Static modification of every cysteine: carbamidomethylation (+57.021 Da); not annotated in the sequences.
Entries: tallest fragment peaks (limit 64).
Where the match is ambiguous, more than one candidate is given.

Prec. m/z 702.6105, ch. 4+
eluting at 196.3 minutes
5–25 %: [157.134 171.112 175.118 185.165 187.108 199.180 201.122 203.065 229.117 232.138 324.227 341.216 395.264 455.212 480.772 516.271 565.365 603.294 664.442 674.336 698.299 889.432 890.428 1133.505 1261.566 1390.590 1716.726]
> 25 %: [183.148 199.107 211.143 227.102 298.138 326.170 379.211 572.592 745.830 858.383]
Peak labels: 175.118 [y1]; 232.138 [y2]; 379.211 [y3]; 516.271 [y4]; 603.294 [y5]; 674.336 [y6]; 889.432 [y8]; 1133.505 [y10]; 1261.566 [y11]; 1390.590 [y12]; 858.383 [y15^2]; 572.592 [y15^3]; 203.065 [b2]; 298.138 [b3-H2O]; 171.112 [int(LG)]; 183.148 [int(LP-CO)]; 199.107 [int(PE-CO)]; 201.122 [int(SL)]; 211.143 [int(LP)]; 227.102 [int(PE)]; 229.117 [int(EV)]; 324.227 [int(LPL)]; 326.170 [int(PEV)]; 341.216 [int(ALGV)]; 395.264 [int(PLLA)]; 455.212 [int(PEVE)]; 698.299 [int(PEVEQD)]; 890.428 [y8 iso1]
Candidate: DSLPLLALGVLPEVEQDESQASHFGR
Conf.: 0.90
Modifications: none; Backbone bonds with an ion: 12 of 25; Protein's organism: Pseudomonas aeruginosa; Observed mass: 2806.413 Da

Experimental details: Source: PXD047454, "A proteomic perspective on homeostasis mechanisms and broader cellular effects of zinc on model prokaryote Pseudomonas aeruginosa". Material from Pseudomonas aeruginosa PAO1 was analysed. Conditions of this sample: material: cells; medium: M9 minimal medium; time: 16 h (mid-log phase). The digestion used trypsin. Instrument: Q Exactive.